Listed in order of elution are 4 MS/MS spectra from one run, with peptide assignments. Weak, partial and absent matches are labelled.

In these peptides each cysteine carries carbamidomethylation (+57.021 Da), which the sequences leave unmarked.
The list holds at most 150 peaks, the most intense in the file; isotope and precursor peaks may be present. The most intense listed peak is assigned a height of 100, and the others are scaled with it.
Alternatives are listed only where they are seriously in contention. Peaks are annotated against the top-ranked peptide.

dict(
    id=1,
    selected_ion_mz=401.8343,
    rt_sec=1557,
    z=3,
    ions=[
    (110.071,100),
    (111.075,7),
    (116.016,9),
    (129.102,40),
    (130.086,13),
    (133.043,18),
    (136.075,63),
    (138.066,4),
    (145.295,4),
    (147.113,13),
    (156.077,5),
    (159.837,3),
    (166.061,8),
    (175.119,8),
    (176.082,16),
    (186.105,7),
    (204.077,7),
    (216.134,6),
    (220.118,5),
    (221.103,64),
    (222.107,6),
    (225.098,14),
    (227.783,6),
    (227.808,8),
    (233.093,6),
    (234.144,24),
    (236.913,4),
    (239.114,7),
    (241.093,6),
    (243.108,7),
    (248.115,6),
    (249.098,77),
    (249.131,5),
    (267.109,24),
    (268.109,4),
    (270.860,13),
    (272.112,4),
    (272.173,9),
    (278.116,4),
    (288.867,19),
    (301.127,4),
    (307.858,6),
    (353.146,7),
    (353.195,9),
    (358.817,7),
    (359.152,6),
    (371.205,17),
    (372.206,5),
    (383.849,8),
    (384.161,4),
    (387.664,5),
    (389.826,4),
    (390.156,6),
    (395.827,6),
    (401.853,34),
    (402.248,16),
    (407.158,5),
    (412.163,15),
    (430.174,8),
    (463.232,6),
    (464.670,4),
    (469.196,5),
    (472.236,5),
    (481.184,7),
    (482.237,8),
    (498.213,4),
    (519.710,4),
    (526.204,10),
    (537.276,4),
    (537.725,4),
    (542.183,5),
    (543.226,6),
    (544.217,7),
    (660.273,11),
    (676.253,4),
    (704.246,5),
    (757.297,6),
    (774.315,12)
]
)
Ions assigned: 147.113 [y1 +K]; 234.144 [y2 +S]; 371.205 [y3 +H]; 186.105 [y3++]; 660.273 [y5 +CE]; 774.315 [y6 +N]; 387.664 [y6++]; 469.196 [y7++ +Y]; 537.725 [y8++ +H]; 358.817 [y8+++]; 267.109 [b2 +Q(deam)H]; 430.174 [b3 +Y]; 544.217 [b4 +N]; 704.246 [b5 +C]; 129.102 [y1-H2O]; 130.086 [y1-NH3]; 216.134 [y2-H2O]; 353.195 [y3-H2O]; 482.237 [y4-H2O]; 757.297 [y6-NH3]; 249.098 [b2-H2O]; 412.163 [b3-H2O]; 526.204 [b4-H2O]; 239.114 [a2]; 676.253 [a5]; 395.827 [precursor-H2O+++]; 225.098 [HS internal]; 278.116 [YN internal]; 301.127 [HY internal]; 110.071 [H immonium]; 133.043 [C(cam) immonium]; 136.075 [Y immonium]; 111.075 [H immonium M+1]; 268.109 [b2 M+1]; 359.152 [y8+++ M+1]; 372.206 [y3 M+1]
Sequence: Q(deam)HYNCEHSK (99%)
Mods: deamidation on Q1 | Formula: C49H70N16O18S | Error: +3.0 ppm | Intensity explained: 61%

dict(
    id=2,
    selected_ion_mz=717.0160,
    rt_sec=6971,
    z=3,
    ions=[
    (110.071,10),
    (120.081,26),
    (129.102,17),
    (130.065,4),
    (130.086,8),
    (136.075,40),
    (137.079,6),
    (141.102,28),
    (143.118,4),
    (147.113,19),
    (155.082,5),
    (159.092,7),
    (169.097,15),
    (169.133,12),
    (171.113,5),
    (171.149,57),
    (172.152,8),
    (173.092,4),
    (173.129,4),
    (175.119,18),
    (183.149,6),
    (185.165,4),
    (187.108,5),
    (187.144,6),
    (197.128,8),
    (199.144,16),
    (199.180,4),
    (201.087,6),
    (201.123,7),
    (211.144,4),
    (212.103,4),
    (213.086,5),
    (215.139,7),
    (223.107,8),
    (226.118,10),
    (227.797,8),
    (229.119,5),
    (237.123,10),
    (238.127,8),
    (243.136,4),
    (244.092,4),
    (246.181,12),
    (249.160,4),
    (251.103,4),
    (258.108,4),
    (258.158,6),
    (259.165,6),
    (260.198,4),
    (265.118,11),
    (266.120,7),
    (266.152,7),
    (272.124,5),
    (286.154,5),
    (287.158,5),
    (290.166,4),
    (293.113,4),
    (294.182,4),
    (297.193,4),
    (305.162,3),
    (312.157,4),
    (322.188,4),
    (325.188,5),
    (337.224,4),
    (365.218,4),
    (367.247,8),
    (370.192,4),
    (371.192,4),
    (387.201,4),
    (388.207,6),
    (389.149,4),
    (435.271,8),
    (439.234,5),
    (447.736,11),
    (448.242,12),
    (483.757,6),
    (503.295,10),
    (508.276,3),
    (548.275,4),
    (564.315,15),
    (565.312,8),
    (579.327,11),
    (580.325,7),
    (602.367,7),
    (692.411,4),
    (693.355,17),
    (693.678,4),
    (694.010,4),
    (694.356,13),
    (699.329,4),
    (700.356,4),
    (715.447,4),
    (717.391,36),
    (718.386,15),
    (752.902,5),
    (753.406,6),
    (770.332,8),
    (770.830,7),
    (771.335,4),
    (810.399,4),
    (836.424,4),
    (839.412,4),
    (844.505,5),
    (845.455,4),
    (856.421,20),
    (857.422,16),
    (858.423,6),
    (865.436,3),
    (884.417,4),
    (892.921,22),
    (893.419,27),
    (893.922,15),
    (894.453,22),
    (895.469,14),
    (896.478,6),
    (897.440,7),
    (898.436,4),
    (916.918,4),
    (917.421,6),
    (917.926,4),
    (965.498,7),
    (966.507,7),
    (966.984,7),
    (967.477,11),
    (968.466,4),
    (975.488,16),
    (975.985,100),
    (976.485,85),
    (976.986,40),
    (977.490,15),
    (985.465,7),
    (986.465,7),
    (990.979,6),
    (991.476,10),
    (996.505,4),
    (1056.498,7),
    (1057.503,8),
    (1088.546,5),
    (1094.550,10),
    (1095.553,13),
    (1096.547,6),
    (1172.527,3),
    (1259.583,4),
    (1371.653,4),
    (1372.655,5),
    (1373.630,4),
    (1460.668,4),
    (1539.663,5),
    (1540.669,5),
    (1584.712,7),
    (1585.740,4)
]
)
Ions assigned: 147.113 [y1 +K]; 246.181 [y2 +V]; 508.276 [y4 +FD]; 1259.583 [y11]; 1373.630 [y13 +GG]; 892.921 [y18++]; 990.979 [y20++ +PV]; 169.097 [b2 +AP]; 266.152 [b3 +P]; 365.218 [b4 +V]; 129.102 [y1-H2O]; 130.086 [y1-NH3]; 968.466 [y8-H2O]; 141.102 [a2]; 337.224 [a4]; 120.081 [F immonium]; 893.419 [y18++ M+1]; 893.922 [y18++ M+2]; 991.476 [y20++ M+1]
Sequence: APPVPGAVSGGSGEVDELFDVK with a sodium ion in place of a proton (+21.982 Da); the site is not settled (40%)

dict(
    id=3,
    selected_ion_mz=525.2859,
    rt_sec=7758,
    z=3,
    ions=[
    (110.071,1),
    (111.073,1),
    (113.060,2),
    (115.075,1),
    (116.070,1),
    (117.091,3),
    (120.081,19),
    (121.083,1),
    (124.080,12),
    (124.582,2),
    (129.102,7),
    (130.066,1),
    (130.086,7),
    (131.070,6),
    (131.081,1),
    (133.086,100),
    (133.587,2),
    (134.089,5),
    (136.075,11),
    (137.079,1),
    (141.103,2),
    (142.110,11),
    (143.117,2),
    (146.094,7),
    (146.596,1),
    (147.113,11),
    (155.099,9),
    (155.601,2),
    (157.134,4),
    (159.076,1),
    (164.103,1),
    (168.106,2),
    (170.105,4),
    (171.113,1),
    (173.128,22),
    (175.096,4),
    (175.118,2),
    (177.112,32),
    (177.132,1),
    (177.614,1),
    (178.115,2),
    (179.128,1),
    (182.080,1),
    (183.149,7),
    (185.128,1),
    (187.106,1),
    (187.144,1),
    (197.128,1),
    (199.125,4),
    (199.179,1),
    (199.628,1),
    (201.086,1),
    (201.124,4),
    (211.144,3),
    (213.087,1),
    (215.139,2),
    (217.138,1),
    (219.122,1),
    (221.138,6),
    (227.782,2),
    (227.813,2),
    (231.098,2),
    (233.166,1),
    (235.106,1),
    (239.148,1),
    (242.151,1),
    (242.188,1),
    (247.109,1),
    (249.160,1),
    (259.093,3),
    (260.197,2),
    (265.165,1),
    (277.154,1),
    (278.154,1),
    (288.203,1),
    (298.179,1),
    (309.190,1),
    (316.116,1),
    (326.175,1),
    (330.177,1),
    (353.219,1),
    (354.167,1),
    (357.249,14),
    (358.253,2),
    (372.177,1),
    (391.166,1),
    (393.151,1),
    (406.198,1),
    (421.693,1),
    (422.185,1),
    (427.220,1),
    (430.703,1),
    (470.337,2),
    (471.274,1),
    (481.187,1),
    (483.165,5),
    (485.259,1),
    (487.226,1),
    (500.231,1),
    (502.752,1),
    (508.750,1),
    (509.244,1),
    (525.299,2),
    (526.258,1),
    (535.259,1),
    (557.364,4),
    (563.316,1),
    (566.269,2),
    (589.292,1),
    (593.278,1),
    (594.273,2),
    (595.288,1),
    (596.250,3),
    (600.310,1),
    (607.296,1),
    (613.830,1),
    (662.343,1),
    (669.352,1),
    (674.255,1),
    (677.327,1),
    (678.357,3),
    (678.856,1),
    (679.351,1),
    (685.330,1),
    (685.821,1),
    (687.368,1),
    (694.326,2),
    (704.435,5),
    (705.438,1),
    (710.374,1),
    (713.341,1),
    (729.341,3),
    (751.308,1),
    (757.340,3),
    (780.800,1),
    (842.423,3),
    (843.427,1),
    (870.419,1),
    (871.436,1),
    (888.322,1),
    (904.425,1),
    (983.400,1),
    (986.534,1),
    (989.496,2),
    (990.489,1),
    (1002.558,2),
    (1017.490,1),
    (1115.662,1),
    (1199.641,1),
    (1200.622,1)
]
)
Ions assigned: 147.113 [y1 +K]; 260.197 [y2 +I]; 357.249 [y3 +P]; 179.128 [y3++]; 470.337 [y4 +L]; 557.364 [y5 +S]; 704.435 [y6 +F]; 687.368 [y11++]; 201.124 [b2 +SL]; 481.187 [b4 +E(na)E]; 594.273 [b5 +I]; 757.340 [b6 +Y]; 870.419 [b7 +L]; 1017.490 [b8 +F]; 129.102 [y1-H2O]; 130.086 [y1-NH3]; 242.188 [y2-H2O]; 678.357 [y11-H2O++]; 173.128 [a2]; 729.341 [a6]; 842.423 [a7]; 989.496 [a8]; 406.198 [EIY internal]; 120.081 [F immonium]; 136.075 [Y immonium]; 121.083 [F immonium M+1]; 137.079 [Y immonium M+1]; 358.253 [y3 M+1]; 678.856 [y11-H2O++ M+1]; 705.438 [y6 M+1]; 843.427 [a7 M+1]
Sequence: SLEEIYLFSLPIK and a sodium ion in place of a proton (+21.982 Da), position not fixed by the fragments (90%)

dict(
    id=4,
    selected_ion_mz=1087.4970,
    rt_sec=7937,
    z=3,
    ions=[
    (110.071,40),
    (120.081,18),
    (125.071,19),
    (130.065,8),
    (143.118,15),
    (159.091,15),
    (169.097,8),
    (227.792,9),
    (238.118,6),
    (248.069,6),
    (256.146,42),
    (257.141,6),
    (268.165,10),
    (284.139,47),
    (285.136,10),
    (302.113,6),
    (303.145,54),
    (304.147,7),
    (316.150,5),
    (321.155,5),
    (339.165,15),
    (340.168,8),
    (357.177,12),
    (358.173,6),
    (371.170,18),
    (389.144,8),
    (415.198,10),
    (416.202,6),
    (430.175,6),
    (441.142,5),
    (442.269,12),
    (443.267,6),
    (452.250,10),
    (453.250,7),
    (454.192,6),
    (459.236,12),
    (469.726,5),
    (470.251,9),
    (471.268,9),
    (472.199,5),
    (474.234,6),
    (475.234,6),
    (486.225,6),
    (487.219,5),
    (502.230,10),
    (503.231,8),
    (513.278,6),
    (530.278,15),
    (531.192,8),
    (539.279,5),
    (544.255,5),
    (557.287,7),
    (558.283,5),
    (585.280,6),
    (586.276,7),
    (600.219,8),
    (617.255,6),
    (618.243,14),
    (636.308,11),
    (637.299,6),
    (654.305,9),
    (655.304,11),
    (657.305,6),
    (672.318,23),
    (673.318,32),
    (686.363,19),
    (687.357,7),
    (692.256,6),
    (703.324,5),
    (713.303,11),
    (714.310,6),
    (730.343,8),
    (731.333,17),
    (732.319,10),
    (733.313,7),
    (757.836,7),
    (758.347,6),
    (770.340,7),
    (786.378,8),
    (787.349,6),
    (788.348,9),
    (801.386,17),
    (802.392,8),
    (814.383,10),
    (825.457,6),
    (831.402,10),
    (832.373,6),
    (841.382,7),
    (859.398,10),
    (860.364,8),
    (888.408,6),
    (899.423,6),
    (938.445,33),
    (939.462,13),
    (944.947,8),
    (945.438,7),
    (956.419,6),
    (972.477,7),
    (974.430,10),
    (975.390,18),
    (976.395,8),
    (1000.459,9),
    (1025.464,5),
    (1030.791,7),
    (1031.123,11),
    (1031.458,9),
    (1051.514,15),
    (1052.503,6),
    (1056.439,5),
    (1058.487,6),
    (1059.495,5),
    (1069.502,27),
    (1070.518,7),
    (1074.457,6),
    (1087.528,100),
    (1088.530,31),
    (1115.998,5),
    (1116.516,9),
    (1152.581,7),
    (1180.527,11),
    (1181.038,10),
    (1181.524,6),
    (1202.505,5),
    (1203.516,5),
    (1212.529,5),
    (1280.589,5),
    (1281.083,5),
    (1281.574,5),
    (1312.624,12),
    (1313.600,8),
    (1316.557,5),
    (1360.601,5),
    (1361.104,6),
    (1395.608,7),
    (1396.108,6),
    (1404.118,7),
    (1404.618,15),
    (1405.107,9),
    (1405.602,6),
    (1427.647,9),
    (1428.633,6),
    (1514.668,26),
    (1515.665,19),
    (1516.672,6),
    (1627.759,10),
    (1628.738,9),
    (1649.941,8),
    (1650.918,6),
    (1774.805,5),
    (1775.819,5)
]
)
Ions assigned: 303.145 [y2 +HF]; 459.236 [y4 +GV]; 530.278 [y5 +A]; 686.363 [y7 +GV]; 801.386 [y8 +D]; 938.445 [y9 +H]; 469.726 [y9++]; 1051.514 [y10 +I]; 1152.581 [y11 +T]; 1312.624 [y12 +C]; 1427.647 [y13 +D]; 1514.668 [y14 +S]; 757.836 [y14++]; 1627.759 [y15 +L]; 814.383 [y15++]; 1774.805 [y16 +F]; 944.947 [y17++ +N]; 1058.487 [y19++ +VQ]; 1115.998 [y20++ +D]; 1180.527 [y21++ +E]; 1280.589 [y23++ +SI]; 1360.601 [y24++ +C]; 1404.118 [y25++ +S]; 1030.791 [y27+++ +PW]; 268.165 [b3 +GLP]; 788.348 [b7]; 1316.557 [b23++]; 285.136 [y2-H2O]; 1000.459 [y18-NH3++]; 770.340 [b7-H2O]; 143.118 [a2]; 316.150 [LSD internal]; 371.170 [PWS internal]; 110.071 [H immonium]; 120.081 [F immonium]; 159.091 [W immonium]; 304.147 [y2 M+1]; 802.392 [y8 M+1]; 1031.123 [y27+++ M+1]; 1031.458 [y27+++ M+2]; 1181.038 [y21++ M+1]; 1281.083 [y23++ M+1]; 1281.574 [y23++ M+2]; 1361.104 [y24++ M+1]; 1404.618 [y25++ M+1]; 1405.107 [y25++ M+2]; 1405.602 [y25++ M+3]; 1515.665 [y14 M+1]; 1516.672 [y14 M+2]; 1775.819 [y16 M+1]
Sequence: GLPWSCSIEDVQNFLSDCTIHDGVAGVHF (99%)
Mods: only the fixed ones | Formula: C143H210N38O46S2 | Error: -0.3 ppm | Intensity explained: 37% | Specificity: one end was not made by the enzyme

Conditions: Organism(s): Mus musculus. Proteolysis: trypsin. MS/MS on Orbitrap Exploris 480, fragmentation by HCD.